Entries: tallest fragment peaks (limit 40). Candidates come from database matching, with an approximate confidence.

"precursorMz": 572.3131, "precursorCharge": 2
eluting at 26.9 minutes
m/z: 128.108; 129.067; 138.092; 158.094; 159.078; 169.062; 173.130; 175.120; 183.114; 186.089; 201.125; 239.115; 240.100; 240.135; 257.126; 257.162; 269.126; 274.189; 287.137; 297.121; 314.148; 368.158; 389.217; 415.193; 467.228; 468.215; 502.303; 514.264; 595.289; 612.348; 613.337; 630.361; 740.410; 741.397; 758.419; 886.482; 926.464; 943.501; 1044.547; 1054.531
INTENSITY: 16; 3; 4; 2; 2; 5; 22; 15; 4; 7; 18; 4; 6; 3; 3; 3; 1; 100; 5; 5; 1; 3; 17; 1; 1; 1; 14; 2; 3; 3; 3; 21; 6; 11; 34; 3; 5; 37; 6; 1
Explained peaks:
* 158.094 = y1-NH3
* 159.078 = int(TG)
* 173.130 = a2
* 175.120 = y1
* 183.114 = b2-H2O
* 186.089 = int(GQ)
* 201.125 = b2
* 240.135 = b3-H2O
* 257.126 = int(QQ)
* 257.162 = y2-NH3
* 269.126 = int(TGQ-H2O)
* 274.189 = y2
* 287.137 = int(TGQ)
* 314.148 = int(GQQ)
* 389.217 = y3
* 415.193 = int(TGQQ)
* 502.303 = y4
* 514.264 = b5
* 612.348 = y5-H2O
* 613.337 = y5-NH3
* 630.361 = y5
* 740.410 = y6-H2O
* 741.397 = y6-NH3
* 758.419 = y6
* 886.482 = y7
* 943.501 = y8
* 1044.547 = y9
Proposed sequence: VTGQQQLDVR 0.99
Mods: none; Monoisotopic mass: 1142.6044 Da; Precursor error: +6.3 ppm; Bonds covered: 9 of 9; Protein match: Heat shock protein beta-9 (HSPB9, Q9BQS6); Location: 79-88; Protein's organism: Homo sapiens; Measured neutral mass: 1142.612 Da; Order not fixed by the main ion series: none

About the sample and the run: The biological material was derived from Homo sapiens. Fragmentation was done with HCD.